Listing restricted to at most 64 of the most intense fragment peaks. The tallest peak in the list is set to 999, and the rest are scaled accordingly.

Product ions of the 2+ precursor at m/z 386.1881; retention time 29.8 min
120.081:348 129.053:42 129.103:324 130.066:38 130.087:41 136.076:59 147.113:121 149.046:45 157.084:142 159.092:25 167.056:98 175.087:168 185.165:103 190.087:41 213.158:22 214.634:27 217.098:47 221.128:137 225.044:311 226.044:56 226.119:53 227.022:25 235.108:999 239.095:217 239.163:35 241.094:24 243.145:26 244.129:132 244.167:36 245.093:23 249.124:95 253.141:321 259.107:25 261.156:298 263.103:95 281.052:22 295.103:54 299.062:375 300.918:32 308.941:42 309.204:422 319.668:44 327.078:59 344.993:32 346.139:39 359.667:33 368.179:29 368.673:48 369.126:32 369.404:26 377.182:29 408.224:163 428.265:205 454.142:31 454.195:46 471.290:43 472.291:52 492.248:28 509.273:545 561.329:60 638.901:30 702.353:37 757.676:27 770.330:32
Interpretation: DFTFNK (prob. 0.95)
Mods: none
Error: +2.3 ppm
Share of listed intensity explained: 48%
Bonds covered: 4 of 5
Order not shown by the fragments: D1-F2
Fragment matches: a2 at 235.11; y4 at 509.27; F immonium at 120.08; y1-H2O at 129.10; y2 at 261.16; y3 at 408.22; internal FT-CO at 221.13; y2-NH3 at 244.13; y1 at 147.11; b2 at 263.10; internal FT at 249.12; y5-H2O^2+ at 319.67; y1-NH3 at 130.09; b3-H2O at 346.14; parent-H2O^2+ at 377.18; y4-NH3 at 492.25; y2-H2O at 243.15; b2-H2O at 245.09

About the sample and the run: The sample is from Homo sapiens. Proteolytic enzyme: trypsin. Fragmentation technique: HCD.